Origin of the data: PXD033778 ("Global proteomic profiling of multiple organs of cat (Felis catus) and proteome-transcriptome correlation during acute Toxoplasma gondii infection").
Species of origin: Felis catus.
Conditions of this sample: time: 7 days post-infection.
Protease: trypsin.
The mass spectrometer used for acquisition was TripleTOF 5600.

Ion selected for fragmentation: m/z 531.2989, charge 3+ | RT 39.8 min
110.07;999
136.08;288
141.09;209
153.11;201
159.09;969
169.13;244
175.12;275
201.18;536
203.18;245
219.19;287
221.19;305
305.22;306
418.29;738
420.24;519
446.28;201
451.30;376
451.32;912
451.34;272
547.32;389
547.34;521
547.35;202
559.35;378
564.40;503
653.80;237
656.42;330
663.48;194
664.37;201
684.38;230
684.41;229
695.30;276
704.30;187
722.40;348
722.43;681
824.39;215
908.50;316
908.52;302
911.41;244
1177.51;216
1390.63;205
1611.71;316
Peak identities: 175.12 (y1), 559.35 (y5), 722.43 (y6), 908.50 (y7), 418.29 (b1), 547.34 (b2), 684.41 (b3), 110.07 (immonium H), 136.08 (immonium Y), 159.09 (immonium W)
Leading candidate: (itraq8)-LEHWYITGLR (99%)
Precursor error: -4.8 ppm; Intensity explained: 37%; Bond coverage: 6 of 9; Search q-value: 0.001; Protein: Vacuolar protein sorting 13 homolog C (VPS13C, A0ABI7ZRU8); Position in protein: 557-566